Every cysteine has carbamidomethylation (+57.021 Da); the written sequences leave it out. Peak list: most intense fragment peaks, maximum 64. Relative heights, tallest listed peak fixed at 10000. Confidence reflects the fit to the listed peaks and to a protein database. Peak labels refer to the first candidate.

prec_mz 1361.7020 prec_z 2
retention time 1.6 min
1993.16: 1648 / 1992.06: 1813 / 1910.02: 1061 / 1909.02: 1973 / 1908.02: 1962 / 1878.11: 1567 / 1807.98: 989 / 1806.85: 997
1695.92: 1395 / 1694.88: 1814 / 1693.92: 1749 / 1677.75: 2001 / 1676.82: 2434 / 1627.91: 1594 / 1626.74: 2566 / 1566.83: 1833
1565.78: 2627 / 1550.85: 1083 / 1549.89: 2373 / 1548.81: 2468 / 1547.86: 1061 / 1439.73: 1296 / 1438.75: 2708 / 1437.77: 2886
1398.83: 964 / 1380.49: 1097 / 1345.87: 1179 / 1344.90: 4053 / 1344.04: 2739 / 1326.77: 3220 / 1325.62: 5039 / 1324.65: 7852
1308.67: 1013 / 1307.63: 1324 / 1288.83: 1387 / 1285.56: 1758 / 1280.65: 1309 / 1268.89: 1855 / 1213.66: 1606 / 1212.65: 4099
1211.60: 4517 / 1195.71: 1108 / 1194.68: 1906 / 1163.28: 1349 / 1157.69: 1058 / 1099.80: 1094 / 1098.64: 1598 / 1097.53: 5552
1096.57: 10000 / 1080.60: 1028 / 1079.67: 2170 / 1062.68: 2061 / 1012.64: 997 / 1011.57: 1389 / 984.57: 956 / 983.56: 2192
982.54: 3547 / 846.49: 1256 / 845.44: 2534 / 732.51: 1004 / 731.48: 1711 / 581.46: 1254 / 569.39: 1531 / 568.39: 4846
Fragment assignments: 568.39 is y5; 731.48 is y6 +Y; 845.44 is y7 +N; 982.54 is y8 +H; 1096.57 is y9 +N; 1211.60 is y10 +D; 1324.65 is y11 +L; 1437.77 is y12 +I; 1565.78 is y13 +Q; 1693.92 is y14 +Q; 1806.85 is y15 +L; 1908.02 is y16 +T; 1062.68 is y18(2+) +SE; 1268.89 is y22(2+); 1157.69 is b11; 1285.56 is b12 +Q; 1398.83 is b13 +I; 1626.74 is b15 +LD; 1878.11 is b17 +NH; 1992.06 is b18 +N; 1288.83 is b23(2+); 1307.63 is y11-NH3; 1547.86 is y13-H2O; 1548.81 is y13-NH3; 1676.82 is y14-NH3; 581.46 is b6-H2O; 1011.57 is b10-H2O; 569.39 is y5 isotope; 732.51 is y6 isotope; 846.49 is y7 isotope; 983.56 is y8 isotope; 1012.64 is b10-H2O isotope; 1097.53 is y9 isotope; 1212.65 is y10 isotope; 1308.67 is y11-NH3 isotope; 1325.62 is y11 isotope; 1438.75 is y12 isotope; 1549.89 is y13-NH3 isotope; 1566.83 is y13 isotope; 1627.91 is b15 isotope; 1677.75 is y14-NH3 isotope; 1694.88 is y14 isotope; 1807.98 is y15 isotope; 1909.02 is y16 isotope; 1993.16 is b18 isotope
Putative IDs:
1) GELVTVSETLQQILDNHNYPQPVK | secure
Error: -2.9 ppm
Share of listed intensity explained: 78%
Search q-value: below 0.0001
Residues the ladder does not order: G1-E2, L3-V6, S7-E8, P20-V23

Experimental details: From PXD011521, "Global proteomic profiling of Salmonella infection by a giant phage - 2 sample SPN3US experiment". The protease used was trypsin. The peptides were measured on LTQ Orbitrap Velos. MS2 resolution: low (0.5 m/z tolerance).